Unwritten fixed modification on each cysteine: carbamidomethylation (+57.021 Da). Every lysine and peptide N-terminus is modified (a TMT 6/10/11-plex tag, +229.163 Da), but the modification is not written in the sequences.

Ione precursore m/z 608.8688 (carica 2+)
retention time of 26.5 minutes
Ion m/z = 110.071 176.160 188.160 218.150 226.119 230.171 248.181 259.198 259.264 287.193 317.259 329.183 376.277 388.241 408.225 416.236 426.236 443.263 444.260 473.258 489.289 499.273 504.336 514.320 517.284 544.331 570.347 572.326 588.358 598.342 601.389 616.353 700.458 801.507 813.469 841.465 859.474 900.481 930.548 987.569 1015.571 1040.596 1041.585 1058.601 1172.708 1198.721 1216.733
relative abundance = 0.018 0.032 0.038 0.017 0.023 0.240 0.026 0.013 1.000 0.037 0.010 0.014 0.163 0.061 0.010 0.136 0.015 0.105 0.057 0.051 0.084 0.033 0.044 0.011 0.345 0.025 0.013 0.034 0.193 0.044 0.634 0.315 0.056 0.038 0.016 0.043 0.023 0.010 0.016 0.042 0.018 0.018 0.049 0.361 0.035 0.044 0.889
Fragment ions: 376.277 [y1] | 504.336 [y2] | 601.389 [y3] | 700.458 [y4] | 801.507 [y5] | 930.548 [y6] | 287.193 [b1] | 416.236 [b2] | 517.284 [b3] | 616.353 [b4] | 841.465 [b6] | 499.273 [b3-H2O] | 598.342 [b4-H2O] | 259.198 [a1] | 388.241 [a2] | 489.289 [a3] | 588.358 [a4] | 813.469 [a6] | 1216.733 [precursor] | 426.236 [int. TVPQ] | 230.171 [intact tag]
Candidate peptides: {"GETVPQK": "99%"}
PTMs: only the fixed ones | Chemical formula: C48[13C]8H95N11[15N]2O16 | Calculated mass: 1215.7229 Da | Share of listed intensity explained: 62% | Bonds covered: 6 of 6 | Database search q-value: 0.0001 | Protein: Protein YloV (yloV, O34751) | Precursor neutral mass: 1215.723 Da

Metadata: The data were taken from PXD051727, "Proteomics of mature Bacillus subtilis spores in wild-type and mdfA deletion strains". The biological source of the sample is Bacillus subtilis PY79. The sample: strain: PY79; material: mature spores; extract: high pH reversed-phase peptide fraction; fraction: 3. Enzyme: trypsin. The mass spectrometer used for acquisition was Orbitrap Fusion.